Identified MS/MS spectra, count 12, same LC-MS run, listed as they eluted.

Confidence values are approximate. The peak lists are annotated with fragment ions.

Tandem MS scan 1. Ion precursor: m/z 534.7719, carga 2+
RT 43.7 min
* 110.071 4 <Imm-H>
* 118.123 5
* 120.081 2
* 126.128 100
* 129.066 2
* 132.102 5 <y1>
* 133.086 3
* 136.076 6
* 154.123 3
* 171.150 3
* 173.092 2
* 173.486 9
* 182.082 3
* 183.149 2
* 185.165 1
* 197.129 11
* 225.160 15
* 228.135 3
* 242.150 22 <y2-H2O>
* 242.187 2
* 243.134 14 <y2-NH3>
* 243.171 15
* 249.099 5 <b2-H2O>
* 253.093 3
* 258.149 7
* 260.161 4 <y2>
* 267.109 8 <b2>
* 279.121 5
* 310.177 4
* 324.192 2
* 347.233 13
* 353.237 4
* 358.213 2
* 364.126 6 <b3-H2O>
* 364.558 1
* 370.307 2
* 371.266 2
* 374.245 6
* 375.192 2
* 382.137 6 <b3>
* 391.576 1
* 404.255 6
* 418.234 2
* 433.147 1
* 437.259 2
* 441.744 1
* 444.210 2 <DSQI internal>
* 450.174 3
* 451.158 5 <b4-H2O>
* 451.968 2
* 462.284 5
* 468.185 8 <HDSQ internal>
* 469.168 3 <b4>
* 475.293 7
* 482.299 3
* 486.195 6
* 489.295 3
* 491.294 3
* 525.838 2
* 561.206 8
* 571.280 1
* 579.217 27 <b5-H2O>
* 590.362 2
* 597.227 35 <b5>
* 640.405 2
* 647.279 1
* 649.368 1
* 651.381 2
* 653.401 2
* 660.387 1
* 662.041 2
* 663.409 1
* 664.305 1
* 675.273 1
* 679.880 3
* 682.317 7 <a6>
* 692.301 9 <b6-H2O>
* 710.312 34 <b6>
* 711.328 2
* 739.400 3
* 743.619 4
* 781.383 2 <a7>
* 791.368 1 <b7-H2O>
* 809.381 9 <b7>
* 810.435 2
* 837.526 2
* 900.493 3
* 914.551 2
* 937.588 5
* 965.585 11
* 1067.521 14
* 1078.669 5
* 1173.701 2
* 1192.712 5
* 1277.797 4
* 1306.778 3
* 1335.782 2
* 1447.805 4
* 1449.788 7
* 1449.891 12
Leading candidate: EHDSQIVQI
Certainty: very strong
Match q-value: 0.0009
Protein match: Roquin-1 (RC3H1, Q5TC82)
Stretches of unproven order: E1-H2

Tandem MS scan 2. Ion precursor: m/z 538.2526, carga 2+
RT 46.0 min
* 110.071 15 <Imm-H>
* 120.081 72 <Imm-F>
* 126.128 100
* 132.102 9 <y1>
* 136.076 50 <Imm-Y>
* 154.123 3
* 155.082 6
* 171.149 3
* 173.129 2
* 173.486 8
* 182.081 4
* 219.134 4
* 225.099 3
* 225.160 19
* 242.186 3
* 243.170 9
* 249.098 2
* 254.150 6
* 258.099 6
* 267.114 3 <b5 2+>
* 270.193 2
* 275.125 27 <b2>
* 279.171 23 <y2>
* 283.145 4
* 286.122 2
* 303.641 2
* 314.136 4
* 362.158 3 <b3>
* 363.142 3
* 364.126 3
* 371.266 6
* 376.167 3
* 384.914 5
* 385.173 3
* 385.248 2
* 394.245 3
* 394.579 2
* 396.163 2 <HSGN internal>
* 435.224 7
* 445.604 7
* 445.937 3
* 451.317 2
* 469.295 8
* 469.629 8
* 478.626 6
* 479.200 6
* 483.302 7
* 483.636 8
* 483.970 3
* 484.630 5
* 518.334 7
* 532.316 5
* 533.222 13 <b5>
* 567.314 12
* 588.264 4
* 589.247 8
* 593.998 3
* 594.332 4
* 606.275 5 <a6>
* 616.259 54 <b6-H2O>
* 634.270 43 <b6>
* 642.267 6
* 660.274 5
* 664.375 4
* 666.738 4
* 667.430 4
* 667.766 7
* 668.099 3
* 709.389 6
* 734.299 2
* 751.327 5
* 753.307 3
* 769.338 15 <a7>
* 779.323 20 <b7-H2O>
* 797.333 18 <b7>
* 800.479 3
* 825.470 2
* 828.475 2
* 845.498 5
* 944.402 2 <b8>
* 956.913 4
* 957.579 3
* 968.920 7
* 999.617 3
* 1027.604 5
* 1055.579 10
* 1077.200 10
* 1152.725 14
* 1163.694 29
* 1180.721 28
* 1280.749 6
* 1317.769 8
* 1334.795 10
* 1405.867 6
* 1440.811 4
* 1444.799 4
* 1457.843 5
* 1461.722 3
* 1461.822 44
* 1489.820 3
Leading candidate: HHSGNTYFL
Certainty: very strong
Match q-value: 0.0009
Protein match: Set1/Ash2 histone methyltransferase complex subunit ASH2 (ASH2L, Q9UBL3)
Stretches of unproven order: G4-N5

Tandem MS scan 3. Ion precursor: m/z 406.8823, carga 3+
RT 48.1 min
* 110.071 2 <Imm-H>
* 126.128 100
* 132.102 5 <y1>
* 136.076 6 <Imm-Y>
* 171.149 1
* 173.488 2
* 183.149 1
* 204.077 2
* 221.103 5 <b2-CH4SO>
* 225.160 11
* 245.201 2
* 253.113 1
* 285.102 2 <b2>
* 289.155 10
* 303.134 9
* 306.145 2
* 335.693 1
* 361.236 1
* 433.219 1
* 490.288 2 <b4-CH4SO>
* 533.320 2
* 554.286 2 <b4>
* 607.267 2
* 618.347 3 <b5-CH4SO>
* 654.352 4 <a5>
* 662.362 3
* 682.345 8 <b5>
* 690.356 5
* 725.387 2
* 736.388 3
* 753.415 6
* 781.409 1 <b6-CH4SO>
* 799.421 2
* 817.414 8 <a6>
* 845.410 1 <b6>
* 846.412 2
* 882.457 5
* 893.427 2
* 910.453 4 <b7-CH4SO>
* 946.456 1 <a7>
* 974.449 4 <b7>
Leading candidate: M[Oxidation]HLRQYELL
Certainty: strong
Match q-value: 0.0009
Protein match: Guanine nucleotide-binding protein G(s) subunit alpha isoforms short (GNAS, P63092)
Stretches of unproven order: M1-H2, L3-R4

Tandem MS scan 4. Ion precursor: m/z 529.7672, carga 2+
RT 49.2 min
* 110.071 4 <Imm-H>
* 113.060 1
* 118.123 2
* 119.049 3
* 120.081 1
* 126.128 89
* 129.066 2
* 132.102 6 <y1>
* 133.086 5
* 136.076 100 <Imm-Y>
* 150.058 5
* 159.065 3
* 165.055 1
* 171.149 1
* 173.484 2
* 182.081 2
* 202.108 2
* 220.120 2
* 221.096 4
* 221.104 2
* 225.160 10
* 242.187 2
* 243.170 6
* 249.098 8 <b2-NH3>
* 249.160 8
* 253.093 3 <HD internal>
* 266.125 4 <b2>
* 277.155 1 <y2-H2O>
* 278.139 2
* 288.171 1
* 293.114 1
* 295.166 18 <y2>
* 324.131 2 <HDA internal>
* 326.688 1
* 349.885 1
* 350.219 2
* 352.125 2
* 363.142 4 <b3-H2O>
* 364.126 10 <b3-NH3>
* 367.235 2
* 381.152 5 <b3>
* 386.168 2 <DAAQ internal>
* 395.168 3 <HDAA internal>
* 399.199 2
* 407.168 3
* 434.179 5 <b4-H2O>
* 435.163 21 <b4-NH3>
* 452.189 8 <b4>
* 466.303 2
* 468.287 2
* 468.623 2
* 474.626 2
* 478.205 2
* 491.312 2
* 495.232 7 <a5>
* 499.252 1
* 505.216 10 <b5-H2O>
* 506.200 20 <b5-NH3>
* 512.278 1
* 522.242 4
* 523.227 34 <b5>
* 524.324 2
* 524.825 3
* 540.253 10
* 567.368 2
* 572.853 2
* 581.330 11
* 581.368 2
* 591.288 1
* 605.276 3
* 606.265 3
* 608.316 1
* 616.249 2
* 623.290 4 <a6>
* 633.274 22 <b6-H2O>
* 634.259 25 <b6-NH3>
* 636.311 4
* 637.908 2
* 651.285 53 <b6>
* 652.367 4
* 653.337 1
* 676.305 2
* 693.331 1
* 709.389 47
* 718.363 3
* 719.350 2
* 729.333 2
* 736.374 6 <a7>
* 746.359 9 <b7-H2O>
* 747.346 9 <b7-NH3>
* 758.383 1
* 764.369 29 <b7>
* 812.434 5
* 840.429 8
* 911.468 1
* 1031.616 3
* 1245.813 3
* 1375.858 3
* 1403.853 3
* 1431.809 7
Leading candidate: QHDAAQLYL
Certainty: very strong
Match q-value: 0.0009
Protein match: Ubl carboxyl-terminal hydrolase 18 (USP18, Q9UMW8)
Stretches of unproven order: Q1-H2

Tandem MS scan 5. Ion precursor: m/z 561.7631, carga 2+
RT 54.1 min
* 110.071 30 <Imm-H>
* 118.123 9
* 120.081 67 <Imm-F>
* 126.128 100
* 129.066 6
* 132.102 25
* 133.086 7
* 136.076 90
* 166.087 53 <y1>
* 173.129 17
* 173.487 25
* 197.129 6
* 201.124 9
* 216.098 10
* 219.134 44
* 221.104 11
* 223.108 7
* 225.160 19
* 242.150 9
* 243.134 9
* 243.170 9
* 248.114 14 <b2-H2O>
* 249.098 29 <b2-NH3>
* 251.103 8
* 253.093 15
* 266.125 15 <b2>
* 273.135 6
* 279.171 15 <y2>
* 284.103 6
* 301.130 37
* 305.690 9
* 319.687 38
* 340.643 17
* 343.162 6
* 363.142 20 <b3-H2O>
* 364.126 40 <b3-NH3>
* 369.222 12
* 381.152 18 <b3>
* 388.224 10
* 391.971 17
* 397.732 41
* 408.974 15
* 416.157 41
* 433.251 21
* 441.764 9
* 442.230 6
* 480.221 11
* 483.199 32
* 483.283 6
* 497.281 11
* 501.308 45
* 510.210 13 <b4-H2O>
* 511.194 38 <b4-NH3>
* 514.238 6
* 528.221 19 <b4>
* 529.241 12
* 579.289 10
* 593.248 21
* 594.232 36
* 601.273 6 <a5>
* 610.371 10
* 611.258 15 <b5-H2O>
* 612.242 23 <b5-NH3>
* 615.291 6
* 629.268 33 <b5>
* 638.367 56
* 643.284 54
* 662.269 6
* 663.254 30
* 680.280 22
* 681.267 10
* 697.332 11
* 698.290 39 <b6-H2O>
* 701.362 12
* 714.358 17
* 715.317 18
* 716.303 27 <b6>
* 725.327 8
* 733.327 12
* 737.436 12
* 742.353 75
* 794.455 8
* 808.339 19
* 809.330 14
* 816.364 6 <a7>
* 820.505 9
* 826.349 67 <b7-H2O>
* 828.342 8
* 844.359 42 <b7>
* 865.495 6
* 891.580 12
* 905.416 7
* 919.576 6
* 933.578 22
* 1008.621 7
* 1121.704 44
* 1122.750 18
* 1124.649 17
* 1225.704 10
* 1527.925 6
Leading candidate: QHDFTSQIF
Certainty: very strong
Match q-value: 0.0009
Stretches of unproven order: Q1-H2
Probable co-eluting peptide: YHDINVYSL (2+), giving y1 = 132.102, y2 = 219.134, b2 = 301.130, b3 = 416.157, b4 = 529.241, b5 = 643.284, b6 = 742.353, b7 = 905.416

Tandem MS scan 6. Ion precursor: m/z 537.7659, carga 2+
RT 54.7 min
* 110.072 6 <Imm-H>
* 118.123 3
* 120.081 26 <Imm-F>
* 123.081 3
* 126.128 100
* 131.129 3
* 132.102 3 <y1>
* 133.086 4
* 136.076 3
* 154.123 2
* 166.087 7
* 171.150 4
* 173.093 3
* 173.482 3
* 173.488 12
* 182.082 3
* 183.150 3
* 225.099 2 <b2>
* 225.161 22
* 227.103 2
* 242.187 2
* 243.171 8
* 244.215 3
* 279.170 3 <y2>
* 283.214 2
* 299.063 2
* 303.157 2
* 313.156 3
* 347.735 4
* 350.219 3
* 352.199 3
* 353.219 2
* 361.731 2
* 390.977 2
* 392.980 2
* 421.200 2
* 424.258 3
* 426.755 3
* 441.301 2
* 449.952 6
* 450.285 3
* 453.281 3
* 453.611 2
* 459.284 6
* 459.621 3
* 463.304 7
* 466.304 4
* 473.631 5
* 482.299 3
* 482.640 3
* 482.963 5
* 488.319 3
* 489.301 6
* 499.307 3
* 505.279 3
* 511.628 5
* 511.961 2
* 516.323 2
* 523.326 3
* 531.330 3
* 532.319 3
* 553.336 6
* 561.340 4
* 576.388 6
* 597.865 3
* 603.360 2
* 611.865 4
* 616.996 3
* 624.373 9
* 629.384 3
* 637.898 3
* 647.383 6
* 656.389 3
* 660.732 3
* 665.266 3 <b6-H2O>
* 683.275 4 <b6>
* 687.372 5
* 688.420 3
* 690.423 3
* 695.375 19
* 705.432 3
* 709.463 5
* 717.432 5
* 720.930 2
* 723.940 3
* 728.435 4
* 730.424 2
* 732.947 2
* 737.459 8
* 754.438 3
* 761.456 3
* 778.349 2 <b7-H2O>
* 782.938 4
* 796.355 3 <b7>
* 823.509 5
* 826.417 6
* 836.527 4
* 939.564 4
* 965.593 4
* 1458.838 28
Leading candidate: SHEQNSLFL
Certainty: strong
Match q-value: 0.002
Protein match: Mastermind-like protein 1 (MAML1, Q92585)
Stretches of unproven order: S1-H2, E3-S6

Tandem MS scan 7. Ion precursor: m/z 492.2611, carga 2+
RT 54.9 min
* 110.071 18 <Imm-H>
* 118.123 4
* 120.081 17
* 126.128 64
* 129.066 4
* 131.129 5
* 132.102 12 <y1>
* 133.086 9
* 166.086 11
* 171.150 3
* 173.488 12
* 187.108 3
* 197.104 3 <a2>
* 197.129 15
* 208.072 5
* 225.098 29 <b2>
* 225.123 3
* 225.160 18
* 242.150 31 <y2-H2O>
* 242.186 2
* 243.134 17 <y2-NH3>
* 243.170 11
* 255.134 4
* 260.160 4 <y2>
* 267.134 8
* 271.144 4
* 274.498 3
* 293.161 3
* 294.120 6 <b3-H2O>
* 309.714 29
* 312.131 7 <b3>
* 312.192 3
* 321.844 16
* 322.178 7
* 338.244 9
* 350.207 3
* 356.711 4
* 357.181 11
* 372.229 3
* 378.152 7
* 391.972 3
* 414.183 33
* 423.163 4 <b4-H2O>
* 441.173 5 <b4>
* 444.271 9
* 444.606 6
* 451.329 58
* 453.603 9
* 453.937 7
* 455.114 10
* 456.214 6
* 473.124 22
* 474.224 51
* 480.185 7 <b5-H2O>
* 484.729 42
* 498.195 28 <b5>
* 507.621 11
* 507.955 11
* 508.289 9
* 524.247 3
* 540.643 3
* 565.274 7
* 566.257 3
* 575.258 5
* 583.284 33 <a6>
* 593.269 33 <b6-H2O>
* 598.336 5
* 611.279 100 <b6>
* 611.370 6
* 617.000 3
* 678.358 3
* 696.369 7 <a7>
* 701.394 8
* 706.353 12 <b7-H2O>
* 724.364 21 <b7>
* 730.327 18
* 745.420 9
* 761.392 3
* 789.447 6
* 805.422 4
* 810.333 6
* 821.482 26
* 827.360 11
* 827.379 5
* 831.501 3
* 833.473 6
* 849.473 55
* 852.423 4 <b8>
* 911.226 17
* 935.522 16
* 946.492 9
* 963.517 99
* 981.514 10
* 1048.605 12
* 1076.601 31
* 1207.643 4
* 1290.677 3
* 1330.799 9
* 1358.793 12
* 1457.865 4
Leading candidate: SHSEGLLQI
Certainty: very strong
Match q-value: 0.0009
Protein match: Mothers against decapentaplegic homolog 4 (SMAD4, Q13485)
Stretches of unproven order: S1-H2

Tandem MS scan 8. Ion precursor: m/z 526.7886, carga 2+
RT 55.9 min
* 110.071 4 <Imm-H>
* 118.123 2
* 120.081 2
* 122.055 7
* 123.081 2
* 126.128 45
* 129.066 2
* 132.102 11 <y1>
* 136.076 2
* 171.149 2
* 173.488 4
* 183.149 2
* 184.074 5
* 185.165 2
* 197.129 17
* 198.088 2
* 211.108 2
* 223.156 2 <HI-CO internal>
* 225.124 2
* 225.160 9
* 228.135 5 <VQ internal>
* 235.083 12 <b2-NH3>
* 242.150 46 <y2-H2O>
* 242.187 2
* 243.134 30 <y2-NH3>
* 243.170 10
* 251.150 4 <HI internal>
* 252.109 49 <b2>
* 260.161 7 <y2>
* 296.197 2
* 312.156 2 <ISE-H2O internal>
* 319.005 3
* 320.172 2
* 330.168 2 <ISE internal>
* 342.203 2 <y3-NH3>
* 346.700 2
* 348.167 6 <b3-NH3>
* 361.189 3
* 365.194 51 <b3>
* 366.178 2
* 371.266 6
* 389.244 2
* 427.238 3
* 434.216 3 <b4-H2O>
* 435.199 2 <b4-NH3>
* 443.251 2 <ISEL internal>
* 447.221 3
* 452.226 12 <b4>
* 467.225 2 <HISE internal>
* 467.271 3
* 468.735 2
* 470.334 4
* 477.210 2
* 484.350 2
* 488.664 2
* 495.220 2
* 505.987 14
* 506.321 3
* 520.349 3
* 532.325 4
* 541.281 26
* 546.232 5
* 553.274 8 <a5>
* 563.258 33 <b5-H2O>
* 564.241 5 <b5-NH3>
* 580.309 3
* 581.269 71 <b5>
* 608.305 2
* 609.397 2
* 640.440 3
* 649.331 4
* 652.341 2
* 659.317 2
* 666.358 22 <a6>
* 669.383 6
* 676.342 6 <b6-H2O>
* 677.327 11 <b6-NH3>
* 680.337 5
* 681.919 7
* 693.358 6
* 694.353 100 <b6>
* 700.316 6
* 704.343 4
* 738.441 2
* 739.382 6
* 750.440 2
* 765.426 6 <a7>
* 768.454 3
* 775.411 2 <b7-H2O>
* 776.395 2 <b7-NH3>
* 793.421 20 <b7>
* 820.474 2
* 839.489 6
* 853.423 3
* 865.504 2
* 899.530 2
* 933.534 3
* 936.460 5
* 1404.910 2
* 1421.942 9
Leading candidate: NHISELVQL
Certainty: very strong
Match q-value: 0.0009
Protein match: RAS guanyl-releasing protein 1 (RASGRP1, O95267)
Stretches of unproven order: N1-H2

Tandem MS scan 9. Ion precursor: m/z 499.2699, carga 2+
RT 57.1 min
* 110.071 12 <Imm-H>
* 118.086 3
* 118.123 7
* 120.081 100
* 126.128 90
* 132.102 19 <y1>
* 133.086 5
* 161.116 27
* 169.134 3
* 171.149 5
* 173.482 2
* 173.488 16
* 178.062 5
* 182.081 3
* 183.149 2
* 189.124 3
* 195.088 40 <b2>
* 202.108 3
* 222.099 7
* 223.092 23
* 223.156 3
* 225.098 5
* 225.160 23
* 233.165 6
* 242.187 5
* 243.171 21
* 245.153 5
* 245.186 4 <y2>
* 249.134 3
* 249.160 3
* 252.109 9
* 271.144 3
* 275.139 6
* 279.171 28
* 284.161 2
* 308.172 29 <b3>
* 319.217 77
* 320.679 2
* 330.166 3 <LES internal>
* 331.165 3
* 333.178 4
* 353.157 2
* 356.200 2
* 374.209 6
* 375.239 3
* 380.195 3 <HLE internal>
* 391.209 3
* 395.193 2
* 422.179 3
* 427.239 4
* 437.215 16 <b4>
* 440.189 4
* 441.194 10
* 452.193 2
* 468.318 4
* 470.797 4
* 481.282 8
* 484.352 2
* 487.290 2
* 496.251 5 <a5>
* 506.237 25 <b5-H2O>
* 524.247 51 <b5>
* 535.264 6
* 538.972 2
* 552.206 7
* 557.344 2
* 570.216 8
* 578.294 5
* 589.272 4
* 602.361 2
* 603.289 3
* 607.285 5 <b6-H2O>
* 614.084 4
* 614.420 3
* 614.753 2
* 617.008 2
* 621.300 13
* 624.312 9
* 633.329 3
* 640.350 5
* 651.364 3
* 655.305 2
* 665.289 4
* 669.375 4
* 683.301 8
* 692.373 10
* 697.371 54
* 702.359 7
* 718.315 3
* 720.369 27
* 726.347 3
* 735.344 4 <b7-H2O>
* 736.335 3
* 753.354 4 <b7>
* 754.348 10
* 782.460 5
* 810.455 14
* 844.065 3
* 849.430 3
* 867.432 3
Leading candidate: GHLESTQIL
Certainty: very strong
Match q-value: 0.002
Protein match: Ankyrin repeat and SOCS box protein 1 (ASB1, Q9Y576)
Stretches of unproven order: G1-H2, T6-Q7

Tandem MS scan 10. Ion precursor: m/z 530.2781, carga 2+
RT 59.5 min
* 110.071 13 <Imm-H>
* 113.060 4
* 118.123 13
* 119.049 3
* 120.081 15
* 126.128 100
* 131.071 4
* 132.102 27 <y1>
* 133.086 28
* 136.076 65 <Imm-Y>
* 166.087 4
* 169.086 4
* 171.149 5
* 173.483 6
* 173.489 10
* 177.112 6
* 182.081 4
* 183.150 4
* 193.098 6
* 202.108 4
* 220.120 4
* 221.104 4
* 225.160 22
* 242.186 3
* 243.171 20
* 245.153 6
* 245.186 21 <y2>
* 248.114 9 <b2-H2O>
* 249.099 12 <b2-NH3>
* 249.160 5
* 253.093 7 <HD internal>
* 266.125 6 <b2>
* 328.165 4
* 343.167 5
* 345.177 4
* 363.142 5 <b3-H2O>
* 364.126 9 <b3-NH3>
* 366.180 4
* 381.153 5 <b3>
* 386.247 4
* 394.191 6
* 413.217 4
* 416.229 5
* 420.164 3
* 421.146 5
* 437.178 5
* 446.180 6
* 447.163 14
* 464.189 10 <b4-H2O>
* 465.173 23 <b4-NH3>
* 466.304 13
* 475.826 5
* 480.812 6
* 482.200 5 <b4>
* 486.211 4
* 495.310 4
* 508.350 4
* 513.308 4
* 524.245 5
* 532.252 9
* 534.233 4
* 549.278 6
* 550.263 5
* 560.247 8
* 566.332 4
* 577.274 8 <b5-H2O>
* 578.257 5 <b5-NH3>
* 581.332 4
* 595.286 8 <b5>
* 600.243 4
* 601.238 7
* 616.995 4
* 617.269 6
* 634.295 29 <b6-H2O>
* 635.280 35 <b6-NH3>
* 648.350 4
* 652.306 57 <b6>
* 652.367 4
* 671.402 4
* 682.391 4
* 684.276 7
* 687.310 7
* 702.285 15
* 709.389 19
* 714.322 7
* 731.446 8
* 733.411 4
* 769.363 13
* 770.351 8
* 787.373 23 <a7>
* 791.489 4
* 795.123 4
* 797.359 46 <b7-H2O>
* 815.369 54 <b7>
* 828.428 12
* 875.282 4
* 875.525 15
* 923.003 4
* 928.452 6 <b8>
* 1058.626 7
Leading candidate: QHDTIGYLL
Certainty: very strong
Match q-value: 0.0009
Protein match: N-alpha-acetyltransferase 25, NatB auxiliary subunit (NAA25, Q14CX7)
Stretches of unproven order: Q1-H2

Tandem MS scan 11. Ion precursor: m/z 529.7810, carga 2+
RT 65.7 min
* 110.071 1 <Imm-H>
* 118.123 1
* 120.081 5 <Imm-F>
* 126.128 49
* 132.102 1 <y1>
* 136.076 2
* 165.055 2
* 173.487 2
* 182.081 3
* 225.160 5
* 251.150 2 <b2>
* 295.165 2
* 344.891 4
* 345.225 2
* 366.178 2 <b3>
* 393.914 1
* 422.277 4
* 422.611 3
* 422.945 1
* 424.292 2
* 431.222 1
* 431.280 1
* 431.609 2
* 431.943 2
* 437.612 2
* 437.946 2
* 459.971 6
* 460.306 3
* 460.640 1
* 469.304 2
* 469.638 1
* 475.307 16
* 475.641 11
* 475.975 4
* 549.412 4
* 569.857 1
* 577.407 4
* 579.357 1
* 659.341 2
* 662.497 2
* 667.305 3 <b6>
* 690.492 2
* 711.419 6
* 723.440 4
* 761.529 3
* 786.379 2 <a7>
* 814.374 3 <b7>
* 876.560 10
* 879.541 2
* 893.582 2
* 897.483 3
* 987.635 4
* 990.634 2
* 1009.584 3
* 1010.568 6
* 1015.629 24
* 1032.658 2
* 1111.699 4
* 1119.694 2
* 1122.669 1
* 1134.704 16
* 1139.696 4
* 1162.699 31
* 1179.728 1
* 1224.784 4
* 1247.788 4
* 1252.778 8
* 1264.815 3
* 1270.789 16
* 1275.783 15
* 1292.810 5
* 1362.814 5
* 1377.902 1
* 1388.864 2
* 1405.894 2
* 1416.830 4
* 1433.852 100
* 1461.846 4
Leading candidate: LHDVSDFLL
Certainty: strong
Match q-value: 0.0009
Protein match: Ceramide synthase 5 (CERS5, Q8N5B7)
Stretches of unproven order: L1-H2, V4-D6

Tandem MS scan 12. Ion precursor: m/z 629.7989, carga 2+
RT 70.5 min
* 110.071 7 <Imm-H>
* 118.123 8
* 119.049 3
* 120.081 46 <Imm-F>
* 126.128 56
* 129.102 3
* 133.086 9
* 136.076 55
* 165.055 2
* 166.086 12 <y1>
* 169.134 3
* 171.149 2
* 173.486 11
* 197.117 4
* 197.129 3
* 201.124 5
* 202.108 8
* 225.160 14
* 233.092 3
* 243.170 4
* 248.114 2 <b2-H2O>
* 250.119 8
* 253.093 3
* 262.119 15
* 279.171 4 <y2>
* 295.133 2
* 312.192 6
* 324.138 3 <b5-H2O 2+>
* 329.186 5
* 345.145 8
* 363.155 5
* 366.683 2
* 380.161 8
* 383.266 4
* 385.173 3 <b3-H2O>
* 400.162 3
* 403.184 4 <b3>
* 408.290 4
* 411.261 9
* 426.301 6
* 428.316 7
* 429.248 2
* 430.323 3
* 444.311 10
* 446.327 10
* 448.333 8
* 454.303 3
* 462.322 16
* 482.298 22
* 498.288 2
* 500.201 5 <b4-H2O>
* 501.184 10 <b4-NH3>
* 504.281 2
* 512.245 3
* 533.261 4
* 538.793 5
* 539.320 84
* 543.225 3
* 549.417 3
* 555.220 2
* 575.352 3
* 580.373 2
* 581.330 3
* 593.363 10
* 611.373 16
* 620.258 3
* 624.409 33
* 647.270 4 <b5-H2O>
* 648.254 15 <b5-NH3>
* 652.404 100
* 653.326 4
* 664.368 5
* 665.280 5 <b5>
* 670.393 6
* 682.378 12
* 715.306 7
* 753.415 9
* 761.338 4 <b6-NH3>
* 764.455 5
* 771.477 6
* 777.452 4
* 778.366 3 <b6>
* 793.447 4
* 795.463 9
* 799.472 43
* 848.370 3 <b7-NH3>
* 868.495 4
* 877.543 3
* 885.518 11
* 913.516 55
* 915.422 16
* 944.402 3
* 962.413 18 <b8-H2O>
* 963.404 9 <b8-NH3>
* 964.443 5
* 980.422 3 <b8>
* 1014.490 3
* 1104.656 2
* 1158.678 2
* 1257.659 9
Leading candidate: QHHDFLSDLF
Certainty: very strong
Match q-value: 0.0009
Protein match: CCAAT/enhancer-binding protein beta (CEBPB, P17676)
Stretches of unproven order: Q1-H3, D4-F5, S7-D8

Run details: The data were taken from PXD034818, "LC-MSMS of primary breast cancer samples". The biological material was derived from Homo sapiens. Sample details: material: primary breast tumour tissue; clinical group: breast cancer; treatment: none (no chemotherapy before resection); extract: MHC class I-associated peptides. Enzyme: none (no digestion step). Data acquired on Orbitrap Fusion.